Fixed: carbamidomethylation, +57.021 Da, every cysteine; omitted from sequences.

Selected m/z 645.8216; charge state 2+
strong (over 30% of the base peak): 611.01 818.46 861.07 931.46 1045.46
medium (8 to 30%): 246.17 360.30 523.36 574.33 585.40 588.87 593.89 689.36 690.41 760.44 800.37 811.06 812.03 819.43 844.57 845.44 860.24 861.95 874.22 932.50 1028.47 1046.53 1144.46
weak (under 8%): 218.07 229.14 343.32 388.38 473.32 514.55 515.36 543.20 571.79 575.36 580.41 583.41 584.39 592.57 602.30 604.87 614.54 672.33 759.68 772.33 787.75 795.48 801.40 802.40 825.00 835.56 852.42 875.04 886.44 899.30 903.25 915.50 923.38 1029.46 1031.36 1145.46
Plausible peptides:
- NMNLEDADKIK	confident
Intensity explained: 49%
From protein: Proteasome subunit beta type-1 (Prosbeta6, P40304)
Protein's organism: Drosophila melanogaster
Precursor neutral mass: 1289.629 Da
Fragment matches: 218.07 = a_2+, 229.14 = b_2-NH3+, 246.17 = b_2+, 360.30 = b_3+, 388.38 = y_3+, 473.32 = b_4+, 523.36 = y_9++, 574.33 = y_5+, 575.36 = y_5+ 13C, 588.87 = y_10++, 602.30 = b_5+, 672.33 = y_6-NH3+, 689.36 = y_6+, 690.41 = y_6+ 13C, 800.37 = y_7-H2O+, 818.46 = y_7+, 819.43 = y_7+ 13C, 886.44 = b_8-NH3+, 903.25 = b_8+, 931.46 = y_8+, 932.50 = y_8+ 13C, 1028.47 = y_9-NH3+, 1029.46 = y_9-NH3+ 13C, 1031.36 = b_9+, 1045.46 = y_9+, 1046.53 = y_9+ 13C, 1144.46 = b_10+, 1145.46 = b_10+ 13C

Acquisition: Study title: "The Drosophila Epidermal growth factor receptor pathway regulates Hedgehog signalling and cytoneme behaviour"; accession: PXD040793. The sample material stems from Drosophila melanogaster. Experimental condition: material: whole larvae; genotype: act-Gal4, Gal80ts > UAS-Ihog-RFP; treatment: RFP-Trap pull-down of Ihog-RFP; time: 18 h transgene expression; extract: RFP-Trap immunoprecipitate. Proteins were cut into peptides with trypsin. Instrument: LTQ Orbitrap Velos (fragmentation by CID). Fragment m/z values are accurate only to about 0.5.